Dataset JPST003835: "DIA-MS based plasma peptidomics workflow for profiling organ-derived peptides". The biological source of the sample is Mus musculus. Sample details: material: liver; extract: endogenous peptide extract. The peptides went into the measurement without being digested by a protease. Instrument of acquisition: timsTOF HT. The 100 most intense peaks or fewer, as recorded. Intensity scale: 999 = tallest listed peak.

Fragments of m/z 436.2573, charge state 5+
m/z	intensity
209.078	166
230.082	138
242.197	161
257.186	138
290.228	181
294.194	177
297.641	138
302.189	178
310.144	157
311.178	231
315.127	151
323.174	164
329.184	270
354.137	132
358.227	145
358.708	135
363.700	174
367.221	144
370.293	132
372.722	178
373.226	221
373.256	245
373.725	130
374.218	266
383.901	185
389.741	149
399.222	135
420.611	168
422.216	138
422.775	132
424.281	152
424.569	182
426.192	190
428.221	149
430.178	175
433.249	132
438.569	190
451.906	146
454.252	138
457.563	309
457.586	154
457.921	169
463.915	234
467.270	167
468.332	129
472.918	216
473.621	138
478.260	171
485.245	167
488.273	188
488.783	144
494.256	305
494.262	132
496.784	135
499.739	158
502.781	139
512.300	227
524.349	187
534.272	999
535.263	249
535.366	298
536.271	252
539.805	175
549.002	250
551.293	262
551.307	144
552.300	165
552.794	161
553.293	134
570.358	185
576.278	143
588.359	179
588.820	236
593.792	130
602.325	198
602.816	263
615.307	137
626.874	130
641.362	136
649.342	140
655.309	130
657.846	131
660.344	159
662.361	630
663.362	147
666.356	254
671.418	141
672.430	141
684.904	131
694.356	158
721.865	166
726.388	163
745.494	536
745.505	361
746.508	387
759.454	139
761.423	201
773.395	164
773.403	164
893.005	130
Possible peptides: {"RVYDKVQNEAKTPLKKFL": "90%"}
Modifications: none
Elemental formula: C100H165N27O27
Precursor error: +6.1 ppm
Share of listed intensity explained: 21%
Neutral mass: 2176.250 Da
Order taken from the database: R1-V2, Y3-D4, Q7-K11, P13-L14, K15-L18
Annotation:
m/z 323.174: b5-NH3++
m/z 373.256: y6++
m/z 478.260: b12+++
m/z 534.272: b4
m/z 535.366: y4
m/z 593.792: b10-NH3++
m/z 641.362: y16+++
m/z 657.846: b11-NH3++
m/z 662.361: b5
m/z 663.362: b5 iso1
m/z 666.356: b11++
m/z 745.494: y6
m/z 761.423: b6